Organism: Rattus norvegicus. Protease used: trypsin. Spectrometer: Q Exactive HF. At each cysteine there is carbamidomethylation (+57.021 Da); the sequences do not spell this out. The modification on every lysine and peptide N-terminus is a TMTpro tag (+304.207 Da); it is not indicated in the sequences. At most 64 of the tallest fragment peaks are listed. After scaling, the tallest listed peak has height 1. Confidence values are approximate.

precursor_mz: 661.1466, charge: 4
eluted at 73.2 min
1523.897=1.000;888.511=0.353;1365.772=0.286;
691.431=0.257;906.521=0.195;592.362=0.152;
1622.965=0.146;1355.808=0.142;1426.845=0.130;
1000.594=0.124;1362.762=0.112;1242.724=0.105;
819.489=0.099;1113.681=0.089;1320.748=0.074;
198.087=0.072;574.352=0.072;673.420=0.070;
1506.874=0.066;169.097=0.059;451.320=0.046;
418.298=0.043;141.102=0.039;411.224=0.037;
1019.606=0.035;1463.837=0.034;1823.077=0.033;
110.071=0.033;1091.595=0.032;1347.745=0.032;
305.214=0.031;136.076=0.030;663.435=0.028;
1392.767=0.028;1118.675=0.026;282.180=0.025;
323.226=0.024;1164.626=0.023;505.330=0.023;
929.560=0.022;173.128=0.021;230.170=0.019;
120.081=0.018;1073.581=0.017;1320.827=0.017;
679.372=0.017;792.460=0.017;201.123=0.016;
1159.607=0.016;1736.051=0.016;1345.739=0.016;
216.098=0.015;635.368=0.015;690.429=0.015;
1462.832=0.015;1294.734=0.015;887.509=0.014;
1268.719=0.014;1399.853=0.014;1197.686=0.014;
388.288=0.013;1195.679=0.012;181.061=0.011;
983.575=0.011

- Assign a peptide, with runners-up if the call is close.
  {"ISSVQSIVPALEIANAHRK": 0.99}

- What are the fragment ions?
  {"imm H": 110.071, "internal PA-28": 141.102, "internal PA": 169.097, "internal SI-28": 173.128, "internal QS-18": 198.087, "internal SI": 201.123, "internal QS": 216.098, "internal PAL": 282.180, "tag ion": 305.214, "internal PALE": 411.224, "b1": 418.298, "y1": 451.320, "b2": 505.330, "b3-18": 574.352, "b3": 592.362, "a4": 663.435, "b4-18": 673.420, "b4": 691.431, "b5": 819.489, "b6-18": 888.511, "b6": 906.521, "y5": 929.560, "y6-17": 983.575, "y6": 1000.594, "b7": 1019.606, "y7": 1113.681, "b8": 1118.675, "y8": 1242.724, "y9": 1355.808, "b11": 1399.853, "y10": 1426.845, "y11-17": 1506.874, "y11": 1523.897, "y12": 1622.965, "y13": 1736.051, "y14": 1823.077}

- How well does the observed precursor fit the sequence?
  Taking 661.1466 as the calculated m/z, the error equals 0.0 ppm.